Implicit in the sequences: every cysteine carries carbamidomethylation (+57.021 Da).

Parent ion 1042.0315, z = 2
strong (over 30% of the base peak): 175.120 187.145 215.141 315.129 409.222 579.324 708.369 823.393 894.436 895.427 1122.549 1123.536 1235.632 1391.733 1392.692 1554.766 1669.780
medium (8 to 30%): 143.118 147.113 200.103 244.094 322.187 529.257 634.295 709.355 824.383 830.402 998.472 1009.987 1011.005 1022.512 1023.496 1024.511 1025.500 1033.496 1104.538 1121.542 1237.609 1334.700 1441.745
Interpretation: TIAQDYGVLK(succ)ADEGISFR (confidence 90%)
Precursor mass error: +10.3 ppm; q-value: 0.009; Protein's organism: Homo sapiens
Interpreted peaks:
ion	m/z
y1	175.120
a2	187.145
int AQ	200.103
b2	215.141
int QD	244.094
int AQD	315.129
y2	322.187
y3	409.222
b5	529.257
y5	579.324
y6	708.369
y7	823.393
b8-H2O	830.402
y8	894.436
p-NH3++	1033.496
y9-H2O	1104.538
y9	1122.549
y10	1235.632
y11	1334.700
y12	1391.733
y13	1554.766
y14	1669.780

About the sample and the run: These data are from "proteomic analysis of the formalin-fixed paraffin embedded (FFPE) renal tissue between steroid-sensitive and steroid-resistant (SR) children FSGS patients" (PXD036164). Organism: Homo sapiens. FFPE sections deparaffinized (xylene, ethanol series), lysed/reduced/alkylated at 99°C, trypsin digested, C18 desalted; EASY-nLC 1200 C18 75 min gradient on Q Exactive HF-X, DDA, HCD. The sample: material: kidney biopsy, formalin-fixed paraffin-embedded; clinical group: focal segmental glomerulosclerosis (children). Cleaved with trypsin. The data were collected using HCD fragmentation.